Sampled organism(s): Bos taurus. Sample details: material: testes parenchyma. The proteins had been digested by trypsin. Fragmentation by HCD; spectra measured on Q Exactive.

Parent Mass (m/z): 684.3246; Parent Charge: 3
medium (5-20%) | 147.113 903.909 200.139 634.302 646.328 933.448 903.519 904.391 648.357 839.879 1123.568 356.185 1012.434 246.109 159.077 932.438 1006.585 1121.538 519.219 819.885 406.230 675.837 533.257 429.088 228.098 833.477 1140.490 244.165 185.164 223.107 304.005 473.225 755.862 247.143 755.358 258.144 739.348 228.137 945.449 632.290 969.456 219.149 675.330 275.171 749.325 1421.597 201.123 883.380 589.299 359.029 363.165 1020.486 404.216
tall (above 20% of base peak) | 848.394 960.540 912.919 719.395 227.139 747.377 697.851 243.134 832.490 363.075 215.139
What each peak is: [(147.113, "y1+ +K"), (275.171, "y2+ +Q"), (404.216, "y3+ +E"), (533.257, "y4+ +E"), (634.302, "y5+ +T"), (747.377, "y6+ +L"), (697.851, "y11++"), (755.358, "y12++ +D"), (819.885, "y13++ +E"), (848.394, "y14++ +G"), (912.919, "y15++ +E"), (969.456, "y16++ +L"), (227.139, "b2+ +(+42.01)-AL"), (356.185, "b3+ +E"), (258.144, "y2-NH3+"), (839.879, "y14-NH3++"), (903.909, "y15-H2O++"), (904.391, "y15-NH3++"), (215.139, "int(LT)"), (243.134, "int(LE)"), (473.225, "int(LTEE)"), (755.862, "y12++ iso1")]
Likeliest peptide: (+42.01)-ALEGEDVRDYNLTEEQK (very strong, 99%)
Modified residues: acetylation on the N-terminus; Formula: C86H135N23O35; Calculated mass: 2049.9491 Da; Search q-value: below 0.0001; Protein match: Protein archease (ZBTB8OS, Q2YDE7); Protein positions: 2-18; Observed mass: 2049.952 Da
Likely interfering peptide: TGSYGALAEITASK [z=2] - b2+ 159.077, b3+ 246.109, y4+ 406.230, y6+ 648.357, y7+ 719.395, y9+ 903.519, y10+ 960.540